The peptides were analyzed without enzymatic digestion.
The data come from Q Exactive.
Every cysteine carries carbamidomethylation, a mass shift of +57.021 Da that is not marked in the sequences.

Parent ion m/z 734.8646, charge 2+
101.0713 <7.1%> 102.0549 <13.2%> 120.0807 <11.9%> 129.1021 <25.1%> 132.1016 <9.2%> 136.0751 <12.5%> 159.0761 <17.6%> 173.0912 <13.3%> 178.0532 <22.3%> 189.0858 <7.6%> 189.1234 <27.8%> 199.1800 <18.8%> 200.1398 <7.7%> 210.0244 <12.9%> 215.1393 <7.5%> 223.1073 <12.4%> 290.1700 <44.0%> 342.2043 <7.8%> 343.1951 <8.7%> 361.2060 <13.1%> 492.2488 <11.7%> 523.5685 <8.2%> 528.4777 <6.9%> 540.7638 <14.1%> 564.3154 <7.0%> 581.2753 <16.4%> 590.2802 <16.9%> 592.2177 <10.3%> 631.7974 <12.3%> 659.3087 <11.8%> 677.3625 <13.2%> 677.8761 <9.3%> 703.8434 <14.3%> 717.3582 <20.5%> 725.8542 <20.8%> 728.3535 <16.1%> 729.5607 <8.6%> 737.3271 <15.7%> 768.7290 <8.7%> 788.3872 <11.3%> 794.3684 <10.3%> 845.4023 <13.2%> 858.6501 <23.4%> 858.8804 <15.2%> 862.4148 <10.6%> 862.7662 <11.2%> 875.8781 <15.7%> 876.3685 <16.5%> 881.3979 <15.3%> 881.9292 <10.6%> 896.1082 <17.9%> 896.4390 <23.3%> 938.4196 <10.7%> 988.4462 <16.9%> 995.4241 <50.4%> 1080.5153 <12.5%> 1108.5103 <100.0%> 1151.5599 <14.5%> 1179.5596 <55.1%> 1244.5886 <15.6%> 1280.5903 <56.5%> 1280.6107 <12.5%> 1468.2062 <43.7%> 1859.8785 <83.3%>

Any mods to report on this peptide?
Negative.

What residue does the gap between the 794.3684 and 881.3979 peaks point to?
The match is serine (S): gap 87.0295, residue mass 87.0320.

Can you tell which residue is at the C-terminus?
Leucine or isoleucine (L/I)

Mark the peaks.
132.10 is y1 +I; 189.12 is y2 +G; 290.17 is y3 +T; 361.21 is y4 +A; 189.09 is b2 +TS; 492.25 is b4 +FR; 737.33 is b7 +GGM; 794.37 is b8 +G; 881.40 is b9 +S; 938.42 is b10 +G; 995.42 is b11 +G; 1108.51 is b12 +L; 1179.56 is b13 +A; 590.28 is b13^2; 1280.61 is b14 +T; 343.20 is y4-H2O; 845.40 is y10-H2O; 581.28 is b13-H2O^2; 631.80 is b14-H2O^2; 1080.52 is a12; 1151.56 is a13; 725.85 is prec-H2O^2; 120.08 is imm F

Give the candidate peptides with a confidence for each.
{"TSFRGGMGSGGLATGI": "99%"}